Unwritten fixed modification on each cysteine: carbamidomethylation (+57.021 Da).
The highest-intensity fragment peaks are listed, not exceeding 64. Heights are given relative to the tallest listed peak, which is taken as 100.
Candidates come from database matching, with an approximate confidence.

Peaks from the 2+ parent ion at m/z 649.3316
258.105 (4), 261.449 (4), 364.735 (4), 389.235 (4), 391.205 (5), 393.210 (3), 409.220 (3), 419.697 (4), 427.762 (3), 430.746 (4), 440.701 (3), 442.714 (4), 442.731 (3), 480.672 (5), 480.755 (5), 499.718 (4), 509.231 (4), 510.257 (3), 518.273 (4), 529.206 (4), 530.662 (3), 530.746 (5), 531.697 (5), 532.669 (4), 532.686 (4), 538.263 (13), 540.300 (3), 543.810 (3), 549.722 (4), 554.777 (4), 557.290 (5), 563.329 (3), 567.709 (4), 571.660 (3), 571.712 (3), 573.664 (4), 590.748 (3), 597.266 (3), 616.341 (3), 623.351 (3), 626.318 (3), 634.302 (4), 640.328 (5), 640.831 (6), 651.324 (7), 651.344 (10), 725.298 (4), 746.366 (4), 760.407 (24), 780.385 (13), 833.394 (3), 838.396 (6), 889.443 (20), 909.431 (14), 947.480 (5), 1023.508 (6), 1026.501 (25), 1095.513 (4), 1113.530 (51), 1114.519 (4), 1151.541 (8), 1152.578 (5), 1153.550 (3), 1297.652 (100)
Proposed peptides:
#1 ALSHEIEELEK - confident, 99%
Modified residues: none
Share of listed intensity explained: 64%
Bond coverage: 8 of 10
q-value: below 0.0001
Species: Bos taurus
Fragment assignments: y(3) = 389.235, b(4)-H2O = 391.205, b(4) = 409.220, internal-HEIE = 509.231, y(4) = 518.273, b(5) = 538.263, a(6) = 623.351, p-H2O++ = 640.328, p-NH3++ = 640.831, b(6) = 651.344, y(6) = 760.407, b(7) = 780.385, y(7) = 889.443, b(8) = 909.431, y(8) = 1026.501, y(9)-H2O = 1095.513, y(9) = 1113.530, b(10) = 1151.541, p = 1297.652

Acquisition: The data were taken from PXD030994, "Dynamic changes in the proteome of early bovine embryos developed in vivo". Sampled organism(s): Bos taurus. Sample conditions: strain: Holstein (donor dams); material: pooled embryos; setting: developed in vivo; time: 8-12 cell stage. Cleavage enzyme: trypsin. MS used: timsTOF Pro.